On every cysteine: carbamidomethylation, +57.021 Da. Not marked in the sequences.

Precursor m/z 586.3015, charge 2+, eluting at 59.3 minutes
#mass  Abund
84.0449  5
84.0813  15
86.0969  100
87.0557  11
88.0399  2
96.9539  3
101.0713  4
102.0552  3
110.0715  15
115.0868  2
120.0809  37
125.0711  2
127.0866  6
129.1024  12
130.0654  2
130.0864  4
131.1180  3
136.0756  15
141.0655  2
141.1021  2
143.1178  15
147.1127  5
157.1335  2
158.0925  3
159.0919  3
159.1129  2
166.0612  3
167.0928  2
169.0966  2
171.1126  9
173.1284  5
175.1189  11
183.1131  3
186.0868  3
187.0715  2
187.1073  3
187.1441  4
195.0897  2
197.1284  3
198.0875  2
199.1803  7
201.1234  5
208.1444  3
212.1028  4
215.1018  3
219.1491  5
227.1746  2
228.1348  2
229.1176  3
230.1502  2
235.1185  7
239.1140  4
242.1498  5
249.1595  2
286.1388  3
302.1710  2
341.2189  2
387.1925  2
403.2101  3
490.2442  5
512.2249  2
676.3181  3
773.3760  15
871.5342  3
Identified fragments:
175.1189 → y1
403.2101 → y3
490.2442 → y4
676.3181 → y5
773.3760 → y6
387.1925 → y6^2+
171.1126 → b2
158.0925 → y1-NH3
143.1178 → a2
199.1803 → int. LL-CO
201.1234 → int. LD-CO
227.1746 → int. LL
229.1176 → int. LD
86.0969 → immonium L/I
88.0399 → immonium D
159.0919 → immonium W
Suggested sequence: GLLDPWSPMR
Probability correct: 0.50
Competing matches: GILDPWSPMR (prob. 0.50)
The sequence fits with Ile and with Leu.

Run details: The proteins were cleaved with trypsin. Fragment ions were generated by HCD.